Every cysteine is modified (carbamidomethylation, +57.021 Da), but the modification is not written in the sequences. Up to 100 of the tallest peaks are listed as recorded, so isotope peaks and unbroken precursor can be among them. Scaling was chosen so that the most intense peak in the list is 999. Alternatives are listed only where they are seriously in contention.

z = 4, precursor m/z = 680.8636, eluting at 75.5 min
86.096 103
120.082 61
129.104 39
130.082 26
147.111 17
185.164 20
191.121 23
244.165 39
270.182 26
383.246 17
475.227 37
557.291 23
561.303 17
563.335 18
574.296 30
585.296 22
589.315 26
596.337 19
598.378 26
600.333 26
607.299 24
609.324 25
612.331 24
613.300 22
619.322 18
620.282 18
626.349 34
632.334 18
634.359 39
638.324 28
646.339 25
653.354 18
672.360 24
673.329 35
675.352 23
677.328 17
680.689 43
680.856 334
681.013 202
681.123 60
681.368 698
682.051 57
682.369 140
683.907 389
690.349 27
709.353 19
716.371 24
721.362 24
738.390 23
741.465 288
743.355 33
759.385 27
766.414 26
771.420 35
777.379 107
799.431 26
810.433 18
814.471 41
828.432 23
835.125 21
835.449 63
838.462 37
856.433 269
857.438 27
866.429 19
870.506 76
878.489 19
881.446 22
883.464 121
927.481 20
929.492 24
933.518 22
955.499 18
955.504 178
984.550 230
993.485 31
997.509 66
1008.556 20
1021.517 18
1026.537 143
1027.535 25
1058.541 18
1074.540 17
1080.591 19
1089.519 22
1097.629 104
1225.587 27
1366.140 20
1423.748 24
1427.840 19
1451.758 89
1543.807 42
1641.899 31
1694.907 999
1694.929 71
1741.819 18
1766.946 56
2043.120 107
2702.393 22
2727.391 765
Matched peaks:
86.096,immonium L/I
120.082,immonium F
129.104,y1-H2O+
147.111,y1+
191.121,a2+
244.165,y2+
270.182,int(GLV)
589.315,y16+++
743.355,b7+
799.431,y14++
814.471,y7+
828.432,a8+
856.433,b8+
857.438,b8+ iso1
883.464,y16++
929.492,y8+
955.499,b9+
1026.537,b10+
1027.535,b10+ iso1
1694.907,y15+
Call: AFTQHTGLVAPLDRANVDTDQIIPK - 90%
Modified residues: none | Molecular formula: C120H194N34O38 | Calculated monoisotopic mass: 2719.4293 Da | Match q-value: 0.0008

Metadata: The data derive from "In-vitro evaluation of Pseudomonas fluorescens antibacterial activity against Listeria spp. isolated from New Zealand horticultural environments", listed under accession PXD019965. The sample was sourced from Pseudomonas fluorescens. Sample conditions: material: cells; medium: BHI broth; time: 24 h growth; extract: whole-cell lysate, tryptic digest. Proteolysis was carried out with trypsin. Tandem mass spectra were obtained on TripleTOF 6600.